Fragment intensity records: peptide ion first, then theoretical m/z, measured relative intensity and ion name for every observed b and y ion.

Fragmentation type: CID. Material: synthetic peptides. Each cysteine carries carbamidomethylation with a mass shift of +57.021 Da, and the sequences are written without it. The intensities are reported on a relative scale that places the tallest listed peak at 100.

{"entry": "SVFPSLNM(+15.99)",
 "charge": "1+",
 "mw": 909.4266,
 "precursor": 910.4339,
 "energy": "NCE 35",
 "Mz": [280.096,393.180,577.265,631.345,724.333,745.388],
 "abundance": [3,2,100,13,60,7],
 "assignment": ["y2","y3","y5","b6","y6","b7"]}

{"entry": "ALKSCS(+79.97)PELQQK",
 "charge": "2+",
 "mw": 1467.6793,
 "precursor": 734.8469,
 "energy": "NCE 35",
 "Mz": [275.171,313.223,364.146,400.255,403.230,412.672,455.208,477.194,516.314,533.736,535.223,560.286,578.739,597.765,642.786,645.357,661.794,699.328,727.284,742.409,824.337,909.408,953.380,1066.464,1069.438,1156.470,1194.522,1322.581],
 "abundance": [24,10,6,27,17,17,9,3,63,2,7,25,22,17,94,28,31,41,14,100,3,30,30,25,13,86,48,32],
 "assignment": ["y2","b3","b6^2","b4","y3","b7^2","y7^2","b8^2","y4","b9^2","y8^2","b5","y9^2","b10^2","y10^2","y5","b11^2","y11^2","b6","y6","b7","y7","b8","b9","y8","y9","b10","b11"]}

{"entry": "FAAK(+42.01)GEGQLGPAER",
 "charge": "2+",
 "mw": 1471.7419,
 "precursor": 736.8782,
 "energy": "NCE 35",
 "Mz": [219.113,290.150,304.162,375.199,460.255,472.251,472.745,517.277,529.273,592.307,627.826,642.357,646.320,663.344,703.341,770.416,827.437,831.400,944.484,956.480,1001.505,1013.501,1169.595,1183.607,1254.644,1298.638],
 "abundance": [2,4,5,2,21,47,3,5,100,24,52,40,18,4,4,12,41,20,59,16,29,96,6,6,5,11],
 "assignment": ["b2","b3","y2","y3","b4","y4","b9^2","b5","y5","y11^2","y12^2","y6","b6","y13^2","b7","y7","y8","b8","b9","y9","b10","y10","b12","y11","y12","b13"]}

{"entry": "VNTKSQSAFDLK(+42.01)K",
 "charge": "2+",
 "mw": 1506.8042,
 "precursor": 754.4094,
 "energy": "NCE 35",
 "Mz": [315.166,317.218,408.714,425.737,430.302,443.261,482.248,530.293,533.282,539.762,545.329,596.304,597.330,647.854,658.352,681.357,692.398,704.875,745.384,763.435,816.421,850.467,963.489,978.525,1065.557,1078.516,1191.600,1193.652,1294.700,1361.706],
 "abundance": [5,11,3,8,22,3,1,8,1,1,16,2,13,33,9,5,17,15,100,9,7,28,10,14,88,26,12,8,6,15],
 "assignment": ["b3","y2","b8^2","y7^2","y3","b4","b9^2","b5","y9^2","b10^2","y4","b11^2","y10^2","y11^2","b6","b12^2","y5","y12^2","b7","y6","b8","y7","b9","y8","y9","b10","b11","y10","y11","b12"]}

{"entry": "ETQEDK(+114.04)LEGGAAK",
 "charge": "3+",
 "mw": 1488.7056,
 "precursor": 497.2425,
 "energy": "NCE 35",
 "Mz": [147.113,218.150,266.640,289.187,323.182,346.208,359.156,403.230,423.185,444.251,479.727,488.199,501.764,532.273,544.249,566.286,572.759,601.270,603.226,630.315,636.789,645.357,672.307,680.839,845.364,958.448],
 "abundance": [2,3,2,2,11,9,3,100,36,3,80,16,2,95,62,2,11,16,5,4,16,30,13,6,15,3],
 "assignment": ["y1","y2","y6^2","y3","y7^2","y4","b3","y5","b6^2","y8^2","b7^2","b4","y9^2","y6","b8^2","y10^2","b9^2","b10^2","b5","y11^2","b11^2","y7","b12^2","y12^2","b6","b7"]}

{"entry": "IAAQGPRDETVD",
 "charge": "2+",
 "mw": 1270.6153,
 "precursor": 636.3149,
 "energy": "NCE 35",
 "Mz": [185.128,233.113,256.166,334.161,367.669,384.224,405.217,416.196,441.246,463.203,469.738,508.736,520.262,538.298,544.254,569.796,578.230,579.773,694.399,734.332,809.426,831.384,888.406,938.469,1016.464,1039.517,1087.501,1138.585,1158.539],
 "abundance": [4,11,6,2,3,8,2,4,9,3,9,10,41,6,40,100,13,22,8,3,7,22,42,16,8,32,14,3,3],
 "assignment": ["b2","y2","b3","y3","y6^2","b4","b8^2","y7^2","b5","y4","b9^2","y9^2","b10^2","b6","y10^2","b11^2","y5","y11^2","b7","y6","b8","y7","y8","b9","y9","b10","y10","b11","y11"]}

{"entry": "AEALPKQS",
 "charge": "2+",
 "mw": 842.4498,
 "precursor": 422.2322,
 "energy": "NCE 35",
 "Mz": [201.087,234.108,272.124,322.192,362.203,369.711,385.208,386.714,459.256,482.261,572.340,610.356,643.377,738.414],
 "abundance": [35,2,27,2,2,7,56,10,100,2,16,7,66,13],
 "assignment": ["b2","y2","b3","y6^2","y3","b7^2","b4","y7^2","y4","b5","y5","b6","y6","b7"]}

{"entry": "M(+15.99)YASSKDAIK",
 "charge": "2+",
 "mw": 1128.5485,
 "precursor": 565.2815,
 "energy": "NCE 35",
 "Mz": [311.106,331.234,382.143,400.168,410.232,435.687,469.175,491.764,492.229,556.207,574.356,661.388,684.302,748.420,799.329,819.457,870.366,983.450],
 "abundance": [3,3,5,2,3,4,1,1,9,100,2,4,3,3,15,4,13,4],
 "assignment": ["b2","y3","b3","b7^2","y8^2","b8^2","b4","y9^2","b9^2","b5","y5","y6","b6","y7","b7","y8","b8","b9"]}

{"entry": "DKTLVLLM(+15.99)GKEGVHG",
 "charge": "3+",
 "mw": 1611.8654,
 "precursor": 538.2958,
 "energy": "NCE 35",
 "Mz": [173.092,185.098,213.098,244.129,342.177,345.177,369.188,392.252,415.695,458.261,465.770,472.237,494.281,498.231,528.779,557.329,558.328,578.313,622.850,626.326,634.855,670.413,683.347,685.379,700.895,769.424,783.497,830.383,943.467,1056.551],
 "abundance": [1,2,6,10,2,5,2,2,6,7,3,12,18,7,9,4,3,25,3,5,46,7,11,100,8,2,2,9,4,2],
 "assignment": ["b3^2","y4^2","y2","b2","y7^2","b3","y4","b7^2","y8^2","b4","b8^2","y9^2","b9^2","y5","y10^2","b5","b10^2","y11^2","b11^2","y6","y12^2","b6","y7","y13^2","b13^2","b14^2","b7","y8","y9","y10"]}

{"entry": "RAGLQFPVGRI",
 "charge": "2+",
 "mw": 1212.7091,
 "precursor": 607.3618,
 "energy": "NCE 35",
 "Mz": [228.146,271.176,285.167,288.203,337.193,345.224,385.719,398.251,408.740,435.253,444.293,463.764,465.282,493.793,526.310,529.311,541.346,673.378,688.414,770.431,816.473,869.499,926.521,929.557,986.578,1057.615,1082.622],
 "abundance": [3,6,2,2,2,2,5,3,5,2,1,3,9,8,22,1,100,47,6,3,4,24,15,5,10,16,3],
 "assignment": ["b2","y5^2","b3","y2","b6^2","y3","b7^2","b4","y7^2","b8^2","y4","b9^2","y8^2","y9^2","b5","y10^2","y5","b6","y6","b7","y7","b8","b9","y8","y9","y10","b10"]}

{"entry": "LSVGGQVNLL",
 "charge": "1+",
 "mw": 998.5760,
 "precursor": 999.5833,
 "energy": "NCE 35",
 "Mz": [359.229,542.293,586.356,641.362,643.377,700.399,755.405,799.467,868.489,886.499],
 "abundance": [2,8,2,18,2,8,22,14,100,9],
 "assignment": ["y3","b6","y5","b7","y6","y7","b8","y8","b9","y9"]}

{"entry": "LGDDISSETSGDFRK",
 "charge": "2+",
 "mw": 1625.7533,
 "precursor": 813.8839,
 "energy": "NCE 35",
 "Mz": [286.140,303.214,401.167,405.709,450.282,470.230,513.746,514.251,557.262,565.309,601.283,613.804,622.331,671.318,688.315,709.363,728.831,740.831,757.342,817.357,918.405,939.453,1005.437,1026.485,1062.459,1113.517,1177.485,1226.601,1324.554,1341.628,1480.655],
 "abundance": [3,2,20,1,57,5,2,7,8,6,4,38,15,58,2,22,30,8,23,1,4,21,2,42,1,100,26,17,2,2,5],
 "assignment": ["b3","y2","b4","y7^2","y3","y8^2","y9^2","b5","y10^2","y4","b6","y11^2","y5","y12^2","b7","y6","y13^2","b14^2","y14^2","b8","b9","y8","b10","y9","b11","y10","b12","y11","b13","y12","b14"]}

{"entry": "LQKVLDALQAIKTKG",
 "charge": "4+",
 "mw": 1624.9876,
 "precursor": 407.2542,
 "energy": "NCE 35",
 "Mz": [242.150,291.702,305.182,349.216,370.245,373.232,384.734,386.568,429.774,433.277,441.276,462.289,465.293,469.313,505.306,522.806,546.361,579.348,617.398,628.882,745.457],
 "abundance": [12,5,2,10,5,8,5,5,12,8,5,100,27,8,43,48,5,18,10,18,2],
 "assignment": ["b2","b5^2","y3","b6^2","b3","y7^2","b7^2","y11^3","y8^2","y4","b8^2","y13^3","y9^2","b4","b9^2","y10^2","y5","y11^2","y6","y12^2","y7"]}